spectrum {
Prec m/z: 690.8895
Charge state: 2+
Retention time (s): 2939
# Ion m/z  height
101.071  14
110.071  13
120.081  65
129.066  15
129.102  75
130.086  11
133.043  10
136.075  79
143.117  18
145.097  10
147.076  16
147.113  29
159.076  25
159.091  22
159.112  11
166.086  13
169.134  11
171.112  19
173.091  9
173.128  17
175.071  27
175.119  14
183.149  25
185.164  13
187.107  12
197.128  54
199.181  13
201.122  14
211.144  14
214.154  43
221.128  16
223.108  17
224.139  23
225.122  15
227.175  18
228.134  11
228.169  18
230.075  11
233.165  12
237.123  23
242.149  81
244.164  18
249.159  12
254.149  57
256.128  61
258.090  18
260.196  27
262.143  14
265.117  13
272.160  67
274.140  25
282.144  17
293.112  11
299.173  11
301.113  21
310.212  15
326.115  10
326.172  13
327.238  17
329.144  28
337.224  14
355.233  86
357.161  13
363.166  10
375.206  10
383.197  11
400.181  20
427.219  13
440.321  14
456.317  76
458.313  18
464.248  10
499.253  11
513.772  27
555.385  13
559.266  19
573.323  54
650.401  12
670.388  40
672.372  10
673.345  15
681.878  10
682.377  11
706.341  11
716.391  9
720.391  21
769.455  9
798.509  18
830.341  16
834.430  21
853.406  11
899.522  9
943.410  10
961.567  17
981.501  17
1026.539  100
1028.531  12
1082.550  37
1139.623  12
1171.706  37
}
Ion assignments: {"1026.539": "y9", "355.233": "b3", "242.149": "b2", "214.154": "a2", "670.388": "y6", "513.772": "y9 2+", "224.139": "b2-H2O", "458.313": "y4", "327.238": "a3", "225.122": "b2-NH3", "337.224": "b3-H2O", "101.071": "a1", "175.119": "y1", "357.161": "PC[+57.0215]V internal", "1139.623": "y10", "682.377": "parent-NH3 2+", "133.043": "imm C(cam)", "681.878": "parent-H2O 2+", "769.455": "y7"}
Call: QLLPC[+57.0215]VPDALVR
P(correct): 99%
Calculated mass: 1379.7595 Da | Mass error: +3.6 ppm | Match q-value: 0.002 | Stretches of unproven order: Q1-L2, P4-C5, P7-D8, A9-V11
Probable co-eluting peptide: SSVANDVVKPIYGSVVPVLK (3+, m/z 691.06): y1 147.113, b2 175.071, y2 260.196, b3 274.140, y4 456.317, y5 555.385, y8 798.509, y9 961.567, y11 1171.706

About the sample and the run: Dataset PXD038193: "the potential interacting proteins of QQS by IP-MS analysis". Sample from Arabidopsis thaliana. Sample conditions: material: anthers; time: flower stage 12-15; genotype: wild type; extract: anti-FLAG immunoprecipitation. Digestion was done with trypsin. Fragment spectra were generated by HCD and measured on LTQ.